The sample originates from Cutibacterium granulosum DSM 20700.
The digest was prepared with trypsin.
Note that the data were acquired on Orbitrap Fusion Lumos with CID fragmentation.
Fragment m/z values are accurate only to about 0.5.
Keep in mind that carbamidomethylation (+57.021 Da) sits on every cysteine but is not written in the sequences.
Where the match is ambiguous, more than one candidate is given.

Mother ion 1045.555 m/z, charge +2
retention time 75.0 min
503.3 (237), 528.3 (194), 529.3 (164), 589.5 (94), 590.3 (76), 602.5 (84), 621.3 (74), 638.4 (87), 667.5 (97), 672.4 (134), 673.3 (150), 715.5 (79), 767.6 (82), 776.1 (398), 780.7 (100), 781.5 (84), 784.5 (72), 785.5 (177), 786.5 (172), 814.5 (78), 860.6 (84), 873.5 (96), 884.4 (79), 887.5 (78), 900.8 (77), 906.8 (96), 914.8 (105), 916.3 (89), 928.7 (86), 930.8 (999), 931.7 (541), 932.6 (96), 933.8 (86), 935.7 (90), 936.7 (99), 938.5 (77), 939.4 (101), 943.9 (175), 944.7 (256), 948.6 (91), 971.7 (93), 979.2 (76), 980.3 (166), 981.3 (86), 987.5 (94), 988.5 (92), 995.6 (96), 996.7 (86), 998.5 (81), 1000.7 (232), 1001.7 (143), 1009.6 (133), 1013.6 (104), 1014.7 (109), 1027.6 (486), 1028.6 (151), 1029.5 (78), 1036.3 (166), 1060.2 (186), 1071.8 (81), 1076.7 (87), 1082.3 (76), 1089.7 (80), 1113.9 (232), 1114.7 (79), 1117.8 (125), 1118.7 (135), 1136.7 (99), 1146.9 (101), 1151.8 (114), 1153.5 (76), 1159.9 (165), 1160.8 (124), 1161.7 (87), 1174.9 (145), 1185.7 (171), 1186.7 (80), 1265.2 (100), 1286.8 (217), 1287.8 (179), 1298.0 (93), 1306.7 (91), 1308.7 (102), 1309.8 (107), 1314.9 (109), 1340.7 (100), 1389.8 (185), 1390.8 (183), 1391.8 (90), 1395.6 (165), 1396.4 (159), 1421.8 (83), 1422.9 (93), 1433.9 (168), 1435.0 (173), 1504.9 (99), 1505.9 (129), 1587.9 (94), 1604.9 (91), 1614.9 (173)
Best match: TTPSVVAFTN[+0.9840]AGEVLVGEVAK, 0.80
Precursor neutral mass: 2089.095 Da
Fragment assignments: y19(2+) (944.7) | y5 (503.3) | y10 (1000.7) | b8-H2O (785.5) | y14 (1435.0) | y15 (1505.9) | b16 (1587.9) | y16 (1604.9) | b7-H2O (638.4) | y6 (602.5) | y11 (1071.8) | y7 (715.5) | y8 (814.5)